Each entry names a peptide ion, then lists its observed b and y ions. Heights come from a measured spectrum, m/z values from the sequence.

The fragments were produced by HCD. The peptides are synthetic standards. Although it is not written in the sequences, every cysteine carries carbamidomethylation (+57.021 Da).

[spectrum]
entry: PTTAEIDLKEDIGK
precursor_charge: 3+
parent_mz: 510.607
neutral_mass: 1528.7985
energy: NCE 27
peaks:
147.1128 12 (y1+)
199.1077 26 (b2+)
204.1343 14 (y2+)
300.1554 4 (b3+)
317.2183 37 (y3+)
345.1951 6 (y6++)
371.1925 6 (b4+)
401.7371 82 (y7++)
432.2453 3 (y4+)
459.2505 5 (y8++)
500.2351 18 (b5+)
515.7926 17 (y9++)
549.7875 2 (b10++)
561.2878 21 (y5+)
580.3139 11 (y10++)
607.3010 29 (b11++)
613.3192 6 (b6+)
615.8325 28 (y11++)
666.3563 100 (y12++)
689.3828 15 (y6+)
716.8801 90 (y13++)
728.3461 31 (b7+)
802.4669 7 (y7+)
841.4302 4 (b8+)
917.4938 10 (y8+)
1030.5779 7 (y9+)
1159.6205 3 (y10+)
1230.6576 2 (y11+)

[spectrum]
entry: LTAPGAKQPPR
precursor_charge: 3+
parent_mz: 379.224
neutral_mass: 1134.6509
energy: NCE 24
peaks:
175.1190 2 (y1+)
185.1159 1 (y3++)
215.1390 14 (b2+)
249.1452 1 (y4++)
272.1717 1 (y2+)
313.1927 1 (y5++)
369.2245 12 (y3+)
377.2219 4 (y7++)
425.7483 91 (y8++)
461.2669 100 (y9++)
497.2831 5 (y4+)
511.7907 93 (y10++)
625.3780 2 (y5+)
639.3824 1 (b7+)
696.4152 1 (y6+)
753.4366 3 (y7+)
850.4894 3 (y8+)

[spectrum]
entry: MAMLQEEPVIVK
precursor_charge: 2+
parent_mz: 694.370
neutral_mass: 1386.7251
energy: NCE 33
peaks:
147.1128 22 (y1+)
203.0849 100 (b2+)
246.1812 19 (y2+)
334.1254 76 (b3+)
359.2653 18 (y3+)
447.2094 8 (b4+)
458.3337 2 (y4+)
527.8108 5 (y9++)
555.3865 55 (y5+)
575.2680 3 (b5+)
684.4291 14 (y6+)
813.4716 52 (y7+)
941.5302 46 (y8+)
1054.6143 30 (y9+)
1185.6548 10 (y10+)
1256.6919 6 (y11+)

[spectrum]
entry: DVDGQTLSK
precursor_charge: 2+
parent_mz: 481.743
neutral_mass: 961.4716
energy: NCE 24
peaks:
147.1128 1 (y1+)
215.1026 32 (b2+)
234.1448 5 (y2+)
330.1296 4 (b3+)
347.2289 2 (y3+)
448.2766 3 (y4+)
576.3351 2 (y5+)
633.3566 19 (y6+)
748.3835 100 (y7+)

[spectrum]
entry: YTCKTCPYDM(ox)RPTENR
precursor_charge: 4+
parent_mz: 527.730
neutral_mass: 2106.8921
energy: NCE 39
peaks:
175.1190 28 (y1+)
265.1183 10 (b2+)
289.1619 46 (y2+)
308.6561 6 (y5++)
386.7067 6 (y6++)
418.2045 4 (y3+)
432.1997 3 (y10+++)
460.2244 54 (y7++)
517.7378 10 (y8++)
519.2521 6 (y4+)
561.9241 2 (y13+++)
599.2695 12 (y9++)
616.3049 100 (y5+)
647.7959 32 (y10++)
654.2916 3 (b5+)
727.8112 10 (y11++)
778.3350 28 (y12++)

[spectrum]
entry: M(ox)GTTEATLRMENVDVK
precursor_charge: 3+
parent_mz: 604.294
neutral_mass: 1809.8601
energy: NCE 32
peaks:
147.1128 53 (y1+)
205.0641 46 (b2+)
246.1812 100 (y2+)
306.1118 10 (b3+)
361.2082 7 (y3+)
495.7555 4 (y8++)
552.2975 6 (y9++)
602.8214 13 (y10++)
638.3399 39 (y11++)
676.3027 3 (b12++)
702.8612 33 (y12++)
703.3621 21 (y6+)
753.3851 53 (y13++)
803.9089 24 (y14++)
832.4196 28 (y15++)
834.4026 4 (y7+)

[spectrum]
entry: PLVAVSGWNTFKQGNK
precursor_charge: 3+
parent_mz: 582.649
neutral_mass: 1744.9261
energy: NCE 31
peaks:
147.1128 11 (y1+)
211.1441 100 (b2+)
261.1557 5 (y2+)
310.2125 25 (b3+)
318.1772 13 (y3+)
361.2032 2 (y6++)
381.2496 21 (b4+)
411.7271 3 (y7++)
446.2358 14 (y4+)
468.7485 7 (y8++)
480.3181 6 (b5+)
561.7881 8 (y9++)
567.3501 3 (b6+)
574.3307 16 (y5+)
590.2989 17 (y10++)
624.3715 4 (b7+)
633.8149 53 (y11++)
683.3491 38 (y12++)
718.8677 62 (y13++)
721.3992 17 (y6+)
768.4019 75 (y14++)
810.4509 2 (b8+)
822.4468 14 (y7+)
824.9439 21 (y15++)
936.4897 19 (y8+)
1122.5691 5 (y9+)
1179.5906 8 (y10+)
1266.6226 16 (y11+)
1365.6909 2 (y12+)
1436.7281 2 (y13+)

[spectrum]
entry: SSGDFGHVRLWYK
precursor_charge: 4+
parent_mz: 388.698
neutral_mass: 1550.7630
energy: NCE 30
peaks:
147.1128 49 (y1+)
175.0713 20 (b2+)
310.1761 31 (y2+)
334.5275 8 (y7+++)
347.1198 2 (b4+)
353.5347 6 (y8+++)
383.2239 4 (y5++)
402.5575 17 (y9+++)
432.7581 16 (y6++)
440.8998 12 (y10+++)
459.9069 5 (y11+++)
496.2554 6 (y3+)
501.2876 40 (y7++)
529.7983 100 (y8++)
603.3326 80 (y9++)
609.3395 3 (y4+)
660.8460 30 (y10++)
689.3568 28 (y11++)
765.4406 13 (y5+)
864.5090 20 (y6+)
1001.5679 2 (y7+)
1058.5894 6 (y8+)

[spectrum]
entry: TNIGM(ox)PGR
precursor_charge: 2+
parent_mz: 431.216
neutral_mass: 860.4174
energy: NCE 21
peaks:
175.1190 1 (y1+)
216.0979 94 (b2+)
232.1404 1 (y2+)
238.6179 1 (y4++)
267.1287 1 (y5++)
323.6707 8 (y6++)
329.1932 46 (y3+)
380.6922 6 (y7++)
386.2034 2 (b4+)
476.2286 12 (y4+)
533.2388 100 (b5+)
533.2501 100 (y5+)
646.3341 62 (y6+)
760.3770 3 (y7+)

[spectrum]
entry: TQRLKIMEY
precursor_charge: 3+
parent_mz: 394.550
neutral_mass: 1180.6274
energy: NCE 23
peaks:
182.0812 90 (y1+)
193.6110 1 (b3++)
230.1135 5 (b2+)
311.1237 2 (y2+)
314.2005 2 (b5++)
370.7425 6 (b6++)
386.2146 5 (b3+)
436.2628 38 (b7++)
476.7679 5 (y7++)
499.2987 9 (b4+)
500.7841 100 (b8++)
540.7972 9 (y8++)
627.3937 9 (b5+)
683.3433 1 (y5+)
740.4777 6 (b6+)
871.5182 1 (b7+)

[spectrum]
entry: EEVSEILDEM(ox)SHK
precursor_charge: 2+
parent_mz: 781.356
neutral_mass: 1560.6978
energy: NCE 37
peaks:
147.1128 5 (y1+)
259.0925 100 (b2+)
284.1717 21 (y2+)
358.1609 15 (b3+)
371.2037 22 (y3+)
438.2000 3 (y7++)
445.1929 6 (b4+)
494.7420 1 (y8++)
518.2391 12 (y4+)
574.2355 5 (b5+)
602.7794 2 (y10++)
647.2817 21 (y5+)
687.3196 3 (b6+)
762.3087 25 (y6+)
875.3928 40 (y7+)
988.4768 21 (y8+)
1117.5194 8 (y9+)
1204.5514 15 (y10+)
1303.6199 4 (y11+)

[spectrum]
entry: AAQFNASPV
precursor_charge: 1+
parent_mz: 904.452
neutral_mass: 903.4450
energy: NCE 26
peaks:
143.0815 2 (b2+)
215.1390 31 (y2+)
271.1401 28 (b3+)
302.1711 7 (y3+)
418.2085 16 (b4+)
532.2514 34 (b5+)
603.2885 64 (b6+)
634.3195 8 (y6+)
690.3206 100 (b7+)
762.3781 4 (y7+)
787.3734 2 (b8+)

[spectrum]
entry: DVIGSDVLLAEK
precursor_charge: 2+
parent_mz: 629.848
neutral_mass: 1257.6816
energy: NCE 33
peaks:
147.1128 8 (y1+)
215.1026 68 (b2+)
276.1554 9 (y2+)
328.1867 11 (b3+)
347.1925 29 (y3+)
385.2082 4 (b4+)
460.2766 28 (y4+)
472.2402 14 (b5+)
522.8004 2 (y10++)
573.3607 22 (y5+)
587.2672 1 (b6+)
672.4291 16 (y6+)
686.3356 1 (b7+)
787.4560 11 (y7+)
799.4196 1 (b8+)
874.4880 25 (y8+)
931.5095 100 (y9+)
1044.5935 37 (y10+)